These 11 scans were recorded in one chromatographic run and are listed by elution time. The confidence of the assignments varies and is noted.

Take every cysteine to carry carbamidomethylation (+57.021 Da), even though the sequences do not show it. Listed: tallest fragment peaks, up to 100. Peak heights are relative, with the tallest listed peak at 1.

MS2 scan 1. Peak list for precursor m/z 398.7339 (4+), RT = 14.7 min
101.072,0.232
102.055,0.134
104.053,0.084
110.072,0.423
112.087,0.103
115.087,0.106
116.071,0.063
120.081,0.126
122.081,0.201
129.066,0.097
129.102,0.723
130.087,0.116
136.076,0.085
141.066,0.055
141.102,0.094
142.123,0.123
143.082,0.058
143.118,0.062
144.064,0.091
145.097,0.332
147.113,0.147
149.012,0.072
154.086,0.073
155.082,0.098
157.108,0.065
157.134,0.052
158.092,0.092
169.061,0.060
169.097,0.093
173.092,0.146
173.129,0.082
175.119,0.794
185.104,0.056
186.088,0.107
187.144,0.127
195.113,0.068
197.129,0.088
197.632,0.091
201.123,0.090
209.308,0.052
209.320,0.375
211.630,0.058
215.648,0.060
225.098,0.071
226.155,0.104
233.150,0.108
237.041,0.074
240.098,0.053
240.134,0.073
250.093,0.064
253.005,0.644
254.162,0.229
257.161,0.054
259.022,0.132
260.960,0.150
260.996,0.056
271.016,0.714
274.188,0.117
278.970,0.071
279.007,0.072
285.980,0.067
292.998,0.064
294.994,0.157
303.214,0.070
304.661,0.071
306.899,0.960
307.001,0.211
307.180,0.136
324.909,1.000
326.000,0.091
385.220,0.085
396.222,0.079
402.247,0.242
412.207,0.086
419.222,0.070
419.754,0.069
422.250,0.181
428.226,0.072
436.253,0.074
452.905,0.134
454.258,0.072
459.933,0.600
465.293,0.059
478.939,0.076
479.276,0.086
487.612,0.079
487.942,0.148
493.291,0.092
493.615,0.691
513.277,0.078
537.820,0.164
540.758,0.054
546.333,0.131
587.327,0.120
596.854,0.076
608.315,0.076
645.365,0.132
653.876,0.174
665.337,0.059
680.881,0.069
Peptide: ITANTPRPKPANRR (95%)
Ions assigned:
* 175.119 = y1
* 493.615 = y13+++
* 459.933 = y12+++
* 653.876 = y11++
* 537.820 = y9-NH3++
* 307.180 = y5++
* 645.365 = y11-NH3++
* 546.333 = y9++
* 187.144 = a2
* 112.087 = Imm-R-NH3
* 158.092 = y1-NH3
* 197.129 = b2-H2O
* 596.854 = y10++
* 436.253 = y11+++
* 680.881 = y12-NH3++
* 419.754 = y7++
* 157.108 = y1-H2O

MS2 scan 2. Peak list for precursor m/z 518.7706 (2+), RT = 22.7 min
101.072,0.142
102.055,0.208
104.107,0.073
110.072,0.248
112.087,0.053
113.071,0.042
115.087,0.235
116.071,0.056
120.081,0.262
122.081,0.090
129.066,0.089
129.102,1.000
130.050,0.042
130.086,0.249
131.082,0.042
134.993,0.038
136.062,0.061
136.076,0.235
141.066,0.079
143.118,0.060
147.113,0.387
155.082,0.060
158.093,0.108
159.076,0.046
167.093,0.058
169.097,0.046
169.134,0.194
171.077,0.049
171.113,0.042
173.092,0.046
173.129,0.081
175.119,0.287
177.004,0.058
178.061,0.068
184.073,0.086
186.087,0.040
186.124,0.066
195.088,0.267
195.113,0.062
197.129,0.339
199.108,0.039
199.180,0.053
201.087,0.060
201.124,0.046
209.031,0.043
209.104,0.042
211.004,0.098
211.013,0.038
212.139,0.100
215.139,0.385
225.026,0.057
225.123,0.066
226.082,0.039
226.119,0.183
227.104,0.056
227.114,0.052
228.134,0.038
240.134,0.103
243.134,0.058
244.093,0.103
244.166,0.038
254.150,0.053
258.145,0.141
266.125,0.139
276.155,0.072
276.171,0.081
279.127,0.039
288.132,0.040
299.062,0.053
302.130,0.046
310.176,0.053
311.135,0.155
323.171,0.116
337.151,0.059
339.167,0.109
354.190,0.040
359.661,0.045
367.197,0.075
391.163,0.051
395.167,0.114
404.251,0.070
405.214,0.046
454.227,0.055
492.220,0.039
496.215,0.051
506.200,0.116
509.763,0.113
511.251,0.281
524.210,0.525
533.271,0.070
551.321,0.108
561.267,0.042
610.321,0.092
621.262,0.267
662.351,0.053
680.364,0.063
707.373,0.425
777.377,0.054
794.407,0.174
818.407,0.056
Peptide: ELNEFKEK (95%)
Ions assigned:
* 129.102 = y1-H2O
* 147.113 = y1
* 215.139 = a2
* 120.081 = Imm-F
* 130.086 = y1-NH3
* 102.055 = a1
* 794.407 = y6
* 258.145 = y2-H2O
* 509.763 = precursor-H2O++
* 339.167 = b3-H2O
* 551.321 = y4
* 276.155 = y2
* 404.251 = y3
* 225.123 = b2-H2O
* 680.364 = y5
* 243.134 = b2
* 777.377 = y6-NH3
* 662.351 = y5-H2O
* 391.163 = int NEF
* 405.214 = int EFK

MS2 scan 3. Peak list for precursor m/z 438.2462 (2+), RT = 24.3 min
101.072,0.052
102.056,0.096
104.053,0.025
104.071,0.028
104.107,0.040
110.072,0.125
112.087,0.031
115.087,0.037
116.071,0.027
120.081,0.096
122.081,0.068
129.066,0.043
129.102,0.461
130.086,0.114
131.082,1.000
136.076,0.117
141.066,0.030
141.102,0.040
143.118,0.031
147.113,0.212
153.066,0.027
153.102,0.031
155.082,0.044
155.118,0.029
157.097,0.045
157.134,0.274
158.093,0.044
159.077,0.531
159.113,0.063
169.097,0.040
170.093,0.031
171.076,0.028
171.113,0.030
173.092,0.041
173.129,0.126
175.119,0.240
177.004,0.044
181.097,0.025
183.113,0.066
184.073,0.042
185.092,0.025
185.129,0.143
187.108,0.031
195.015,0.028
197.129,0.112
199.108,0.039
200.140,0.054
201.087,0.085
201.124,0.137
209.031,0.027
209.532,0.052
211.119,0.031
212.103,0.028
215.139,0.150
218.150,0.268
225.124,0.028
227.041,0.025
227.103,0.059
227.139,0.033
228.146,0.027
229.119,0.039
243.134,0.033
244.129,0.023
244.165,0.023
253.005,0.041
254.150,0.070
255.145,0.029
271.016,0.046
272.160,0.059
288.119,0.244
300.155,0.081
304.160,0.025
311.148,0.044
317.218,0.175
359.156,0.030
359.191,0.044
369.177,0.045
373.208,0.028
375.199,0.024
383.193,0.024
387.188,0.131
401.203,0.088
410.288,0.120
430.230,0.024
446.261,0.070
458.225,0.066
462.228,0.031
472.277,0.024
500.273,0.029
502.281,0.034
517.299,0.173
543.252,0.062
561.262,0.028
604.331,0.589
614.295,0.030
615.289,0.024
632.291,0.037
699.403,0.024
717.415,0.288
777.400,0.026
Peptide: SAIEEKAK (55%) or none of these (45%)
Ions assigned:
* 131.082 = a2
* 604.331 = y5
* 159.077 = b2
* 129.102 = y1-H2O
* 717.415 = y6
* 218.150 = y2
* 147.113 = y1
* 201.124 = y2-NH3
* 387.188 = int EEK
* 130.086 = y1-NH3
* 102.056 = Imm-E
* 401.203 = b4
* 254.150 = b3-H2O
* 458.225 = int EEKA
* 272.160 = b3
* 200.140 = y2-H2O
* 369.177 = int EEK-H2O
* 141.066 = b2-H2O
* 500.273 = int IEEK
* 373.208 = a4
* 699.403 = y6-H2O
* 383.193 = b4-H2O
* 244.165 = a3

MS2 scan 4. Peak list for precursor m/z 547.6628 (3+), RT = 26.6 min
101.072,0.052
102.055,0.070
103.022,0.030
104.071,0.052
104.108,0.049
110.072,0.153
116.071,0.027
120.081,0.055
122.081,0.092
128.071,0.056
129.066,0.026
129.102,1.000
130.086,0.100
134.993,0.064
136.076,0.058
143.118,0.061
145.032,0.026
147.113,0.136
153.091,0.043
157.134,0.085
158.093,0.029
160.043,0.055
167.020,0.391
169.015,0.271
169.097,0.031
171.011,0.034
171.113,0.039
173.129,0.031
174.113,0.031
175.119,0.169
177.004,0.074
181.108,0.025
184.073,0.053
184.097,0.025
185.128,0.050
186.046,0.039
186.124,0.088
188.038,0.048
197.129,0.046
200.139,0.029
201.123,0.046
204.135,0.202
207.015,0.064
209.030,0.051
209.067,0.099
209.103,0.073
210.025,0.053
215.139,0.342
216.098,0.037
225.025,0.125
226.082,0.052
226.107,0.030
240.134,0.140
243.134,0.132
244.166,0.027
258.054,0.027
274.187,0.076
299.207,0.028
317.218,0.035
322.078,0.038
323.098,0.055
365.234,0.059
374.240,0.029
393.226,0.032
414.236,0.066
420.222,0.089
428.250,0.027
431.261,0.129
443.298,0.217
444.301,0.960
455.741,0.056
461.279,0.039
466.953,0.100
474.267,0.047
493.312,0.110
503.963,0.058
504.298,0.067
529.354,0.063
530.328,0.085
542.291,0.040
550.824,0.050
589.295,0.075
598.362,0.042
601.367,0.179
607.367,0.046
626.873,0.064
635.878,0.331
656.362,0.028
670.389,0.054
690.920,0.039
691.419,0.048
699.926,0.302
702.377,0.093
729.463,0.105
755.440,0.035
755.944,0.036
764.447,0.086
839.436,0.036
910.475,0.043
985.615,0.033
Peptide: no peptide assigned

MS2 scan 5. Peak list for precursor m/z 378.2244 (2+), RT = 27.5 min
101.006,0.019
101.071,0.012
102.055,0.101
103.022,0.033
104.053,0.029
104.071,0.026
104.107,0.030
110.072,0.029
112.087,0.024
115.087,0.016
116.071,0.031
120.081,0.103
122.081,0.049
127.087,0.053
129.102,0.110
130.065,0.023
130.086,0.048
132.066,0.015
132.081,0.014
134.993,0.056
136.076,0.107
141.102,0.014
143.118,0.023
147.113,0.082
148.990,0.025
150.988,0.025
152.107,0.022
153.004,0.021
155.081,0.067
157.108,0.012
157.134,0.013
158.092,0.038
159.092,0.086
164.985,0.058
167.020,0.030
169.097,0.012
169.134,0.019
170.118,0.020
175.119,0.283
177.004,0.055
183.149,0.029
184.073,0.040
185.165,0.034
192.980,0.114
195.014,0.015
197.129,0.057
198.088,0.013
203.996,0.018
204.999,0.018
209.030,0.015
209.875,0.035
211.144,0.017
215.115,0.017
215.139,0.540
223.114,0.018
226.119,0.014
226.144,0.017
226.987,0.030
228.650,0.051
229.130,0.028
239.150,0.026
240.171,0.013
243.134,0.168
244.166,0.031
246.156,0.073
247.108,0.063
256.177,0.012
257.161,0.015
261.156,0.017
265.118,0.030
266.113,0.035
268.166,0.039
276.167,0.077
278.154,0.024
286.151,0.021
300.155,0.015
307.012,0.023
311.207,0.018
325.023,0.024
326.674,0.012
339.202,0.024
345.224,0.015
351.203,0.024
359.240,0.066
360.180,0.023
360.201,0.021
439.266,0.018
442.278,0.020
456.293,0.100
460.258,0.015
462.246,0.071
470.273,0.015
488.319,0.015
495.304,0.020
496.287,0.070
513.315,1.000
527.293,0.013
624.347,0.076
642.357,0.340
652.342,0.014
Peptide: LEGPLAR (95%)
Ions assigned:
* 513.315 = y5
* 215.139 = a2
* 642.357 = y6
* 175.119 = y1
* 243.134 = b2
* 102.055 = Imm-E
* 456.293 = y4
* 624.347 = y6-H2O
* 246.156 = y2
* 496.287 = y5-NH3
* 155.081 = int GP
* 359.240 = y3
* 127.087 = int GP-CO
* 228.650 = y4++
* 268.166 = int GPL
* 158.092 = y1-NH3
* 183.149 = int PL-CO
* 229.130 = y2-NH3
* 339.202 = int GPLA
* 112.087 = Imm-R-NH3
* 439.266 = y4-NH3
* 211.144 = int PL
* 257.161 = y5++
* 300.155 = b3
* 157.108 = y1-H2O

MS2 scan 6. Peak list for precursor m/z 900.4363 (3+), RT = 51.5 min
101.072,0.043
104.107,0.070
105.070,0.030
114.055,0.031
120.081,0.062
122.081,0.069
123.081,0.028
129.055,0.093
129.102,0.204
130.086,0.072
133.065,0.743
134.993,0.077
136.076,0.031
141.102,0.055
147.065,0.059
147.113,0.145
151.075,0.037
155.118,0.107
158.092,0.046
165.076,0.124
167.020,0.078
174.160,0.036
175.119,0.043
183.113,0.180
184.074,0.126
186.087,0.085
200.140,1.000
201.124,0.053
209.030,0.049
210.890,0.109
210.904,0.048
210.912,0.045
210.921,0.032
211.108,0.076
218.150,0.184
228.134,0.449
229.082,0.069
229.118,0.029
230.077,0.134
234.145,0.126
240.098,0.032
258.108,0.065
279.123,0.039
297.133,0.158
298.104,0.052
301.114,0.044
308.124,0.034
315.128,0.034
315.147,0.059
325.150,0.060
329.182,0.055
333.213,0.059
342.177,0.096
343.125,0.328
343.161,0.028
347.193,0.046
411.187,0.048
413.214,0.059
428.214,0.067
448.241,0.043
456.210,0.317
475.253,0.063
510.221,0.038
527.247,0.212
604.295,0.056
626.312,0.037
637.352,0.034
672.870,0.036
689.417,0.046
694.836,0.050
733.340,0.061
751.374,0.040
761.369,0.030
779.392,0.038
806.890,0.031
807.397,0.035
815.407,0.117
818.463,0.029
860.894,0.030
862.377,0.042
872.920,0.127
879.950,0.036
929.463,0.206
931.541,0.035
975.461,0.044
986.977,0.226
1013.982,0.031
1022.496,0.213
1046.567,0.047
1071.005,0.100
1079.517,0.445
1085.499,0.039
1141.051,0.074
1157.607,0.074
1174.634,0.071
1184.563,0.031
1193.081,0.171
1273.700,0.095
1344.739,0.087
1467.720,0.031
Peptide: unknown

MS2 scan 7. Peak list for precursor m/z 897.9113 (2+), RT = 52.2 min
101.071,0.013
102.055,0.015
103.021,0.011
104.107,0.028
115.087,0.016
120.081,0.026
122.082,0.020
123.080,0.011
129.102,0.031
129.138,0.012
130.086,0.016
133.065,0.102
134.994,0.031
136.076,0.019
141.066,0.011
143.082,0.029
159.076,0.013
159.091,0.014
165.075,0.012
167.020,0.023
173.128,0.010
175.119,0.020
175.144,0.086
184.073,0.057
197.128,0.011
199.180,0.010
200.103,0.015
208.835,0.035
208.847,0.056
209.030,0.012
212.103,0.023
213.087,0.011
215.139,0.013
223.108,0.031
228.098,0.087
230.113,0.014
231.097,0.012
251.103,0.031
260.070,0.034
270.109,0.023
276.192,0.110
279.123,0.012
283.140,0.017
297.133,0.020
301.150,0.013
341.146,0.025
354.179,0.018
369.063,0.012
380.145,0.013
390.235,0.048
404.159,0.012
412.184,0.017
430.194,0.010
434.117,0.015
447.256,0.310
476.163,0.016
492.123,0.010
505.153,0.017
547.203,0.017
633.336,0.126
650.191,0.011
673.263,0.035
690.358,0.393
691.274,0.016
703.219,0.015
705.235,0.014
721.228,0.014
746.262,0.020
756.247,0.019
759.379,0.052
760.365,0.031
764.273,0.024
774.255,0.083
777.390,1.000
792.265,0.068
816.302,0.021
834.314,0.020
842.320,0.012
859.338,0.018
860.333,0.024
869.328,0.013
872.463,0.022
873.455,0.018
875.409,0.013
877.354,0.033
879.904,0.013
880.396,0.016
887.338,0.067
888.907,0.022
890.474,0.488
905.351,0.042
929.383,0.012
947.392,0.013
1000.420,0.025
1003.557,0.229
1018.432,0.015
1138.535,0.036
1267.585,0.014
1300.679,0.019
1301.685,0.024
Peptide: none found

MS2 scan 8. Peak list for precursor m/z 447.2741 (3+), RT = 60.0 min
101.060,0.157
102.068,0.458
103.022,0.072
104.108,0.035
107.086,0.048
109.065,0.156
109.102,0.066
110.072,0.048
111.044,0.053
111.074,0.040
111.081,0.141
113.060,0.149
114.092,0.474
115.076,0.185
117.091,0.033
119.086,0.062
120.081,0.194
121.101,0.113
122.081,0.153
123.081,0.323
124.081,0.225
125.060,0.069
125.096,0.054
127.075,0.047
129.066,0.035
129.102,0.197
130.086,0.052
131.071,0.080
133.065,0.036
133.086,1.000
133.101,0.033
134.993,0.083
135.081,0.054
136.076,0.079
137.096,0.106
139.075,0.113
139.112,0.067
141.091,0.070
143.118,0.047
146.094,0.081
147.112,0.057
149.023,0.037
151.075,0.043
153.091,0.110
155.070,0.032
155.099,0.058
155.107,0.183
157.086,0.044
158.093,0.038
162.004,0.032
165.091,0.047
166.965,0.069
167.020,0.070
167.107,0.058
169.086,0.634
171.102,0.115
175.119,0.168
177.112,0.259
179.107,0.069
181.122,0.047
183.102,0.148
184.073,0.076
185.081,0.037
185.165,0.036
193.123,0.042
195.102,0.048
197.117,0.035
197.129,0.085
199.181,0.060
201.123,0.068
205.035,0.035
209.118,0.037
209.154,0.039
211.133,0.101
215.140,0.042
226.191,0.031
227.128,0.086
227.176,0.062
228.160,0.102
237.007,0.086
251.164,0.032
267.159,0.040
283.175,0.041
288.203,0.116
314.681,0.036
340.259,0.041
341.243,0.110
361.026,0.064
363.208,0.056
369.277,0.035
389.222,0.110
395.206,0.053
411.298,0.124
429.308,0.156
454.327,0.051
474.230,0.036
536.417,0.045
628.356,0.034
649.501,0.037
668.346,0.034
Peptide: none found

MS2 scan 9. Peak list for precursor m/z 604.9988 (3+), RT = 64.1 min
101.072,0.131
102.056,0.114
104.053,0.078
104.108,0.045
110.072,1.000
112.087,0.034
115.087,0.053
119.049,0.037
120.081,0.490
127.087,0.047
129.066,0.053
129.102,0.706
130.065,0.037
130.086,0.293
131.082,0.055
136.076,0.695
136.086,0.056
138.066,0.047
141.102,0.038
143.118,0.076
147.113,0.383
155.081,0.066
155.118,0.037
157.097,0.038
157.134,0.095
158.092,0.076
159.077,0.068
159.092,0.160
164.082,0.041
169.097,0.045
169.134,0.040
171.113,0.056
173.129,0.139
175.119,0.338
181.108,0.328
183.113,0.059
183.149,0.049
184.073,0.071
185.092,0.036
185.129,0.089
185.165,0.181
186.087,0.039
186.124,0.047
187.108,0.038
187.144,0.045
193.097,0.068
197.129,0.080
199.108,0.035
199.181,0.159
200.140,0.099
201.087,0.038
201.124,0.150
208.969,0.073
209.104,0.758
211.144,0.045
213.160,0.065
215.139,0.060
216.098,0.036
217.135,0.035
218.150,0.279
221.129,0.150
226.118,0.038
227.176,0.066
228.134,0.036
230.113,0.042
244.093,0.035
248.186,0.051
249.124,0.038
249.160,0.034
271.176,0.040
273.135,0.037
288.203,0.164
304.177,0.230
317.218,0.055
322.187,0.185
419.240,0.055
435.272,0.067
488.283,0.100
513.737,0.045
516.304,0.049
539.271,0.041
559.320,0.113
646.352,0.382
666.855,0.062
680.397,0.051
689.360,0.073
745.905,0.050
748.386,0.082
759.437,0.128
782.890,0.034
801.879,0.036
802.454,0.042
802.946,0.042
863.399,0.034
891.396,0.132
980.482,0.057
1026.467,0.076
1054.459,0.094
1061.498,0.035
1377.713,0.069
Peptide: none found
Part of the spectrum fits: TFDREGQGYISAAELR [z=3] - y1 175.119, b2 249.124, y2 288.203, y4 488.283, y5 559.320, y6 646.352, y7 759.437, b8 891.396, b9 1054.459

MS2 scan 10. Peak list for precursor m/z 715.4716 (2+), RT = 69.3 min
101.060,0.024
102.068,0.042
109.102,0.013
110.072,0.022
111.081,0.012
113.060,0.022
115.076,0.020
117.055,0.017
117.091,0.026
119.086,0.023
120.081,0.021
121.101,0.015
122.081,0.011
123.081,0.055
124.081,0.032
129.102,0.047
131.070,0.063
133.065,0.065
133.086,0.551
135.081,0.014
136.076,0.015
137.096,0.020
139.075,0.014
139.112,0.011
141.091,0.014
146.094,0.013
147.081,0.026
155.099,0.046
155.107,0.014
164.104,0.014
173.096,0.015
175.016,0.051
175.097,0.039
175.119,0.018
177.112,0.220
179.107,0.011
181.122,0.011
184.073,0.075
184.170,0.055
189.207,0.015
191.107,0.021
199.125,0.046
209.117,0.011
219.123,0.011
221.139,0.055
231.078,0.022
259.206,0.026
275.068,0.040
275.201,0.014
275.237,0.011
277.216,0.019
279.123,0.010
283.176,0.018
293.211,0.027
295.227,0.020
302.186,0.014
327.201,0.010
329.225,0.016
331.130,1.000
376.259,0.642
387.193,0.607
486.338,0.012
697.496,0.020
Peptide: no peptide assigned

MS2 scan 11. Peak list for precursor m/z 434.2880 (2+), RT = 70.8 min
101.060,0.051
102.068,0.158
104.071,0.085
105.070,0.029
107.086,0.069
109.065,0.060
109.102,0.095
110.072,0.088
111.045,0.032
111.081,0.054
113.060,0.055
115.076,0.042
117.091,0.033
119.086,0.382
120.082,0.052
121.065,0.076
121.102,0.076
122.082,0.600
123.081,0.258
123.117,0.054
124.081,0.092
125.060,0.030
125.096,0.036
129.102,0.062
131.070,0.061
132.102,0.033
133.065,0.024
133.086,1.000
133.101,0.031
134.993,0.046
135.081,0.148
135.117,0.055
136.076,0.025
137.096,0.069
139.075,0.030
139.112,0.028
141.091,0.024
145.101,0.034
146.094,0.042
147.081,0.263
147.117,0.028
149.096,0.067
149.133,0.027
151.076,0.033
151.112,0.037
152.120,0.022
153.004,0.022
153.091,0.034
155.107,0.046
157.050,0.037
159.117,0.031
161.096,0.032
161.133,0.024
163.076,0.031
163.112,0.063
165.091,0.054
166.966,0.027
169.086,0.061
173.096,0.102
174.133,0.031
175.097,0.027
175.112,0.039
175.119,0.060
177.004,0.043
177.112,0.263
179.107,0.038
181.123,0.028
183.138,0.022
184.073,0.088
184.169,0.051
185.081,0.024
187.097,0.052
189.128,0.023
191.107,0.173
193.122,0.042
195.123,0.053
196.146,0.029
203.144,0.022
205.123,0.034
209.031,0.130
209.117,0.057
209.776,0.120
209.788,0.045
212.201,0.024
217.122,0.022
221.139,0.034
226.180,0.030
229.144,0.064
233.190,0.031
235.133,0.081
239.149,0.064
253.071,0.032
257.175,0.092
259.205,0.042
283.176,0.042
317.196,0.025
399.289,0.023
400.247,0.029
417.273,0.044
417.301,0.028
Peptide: no peptide assigned

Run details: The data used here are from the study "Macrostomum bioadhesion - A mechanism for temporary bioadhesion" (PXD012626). Derived from Macrostomum lignano. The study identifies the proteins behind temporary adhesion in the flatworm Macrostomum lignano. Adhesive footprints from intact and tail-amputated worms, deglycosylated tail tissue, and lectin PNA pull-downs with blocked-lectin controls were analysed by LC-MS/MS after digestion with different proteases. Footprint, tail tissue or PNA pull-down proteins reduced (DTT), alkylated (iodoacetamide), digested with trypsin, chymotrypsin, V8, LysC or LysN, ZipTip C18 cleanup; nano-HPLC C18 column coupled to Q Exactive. Conditions of this sample: strain: DV1. The peptides result from digestion with trypsin. Fragmentation by HCD; spectra measured on Q Exactive.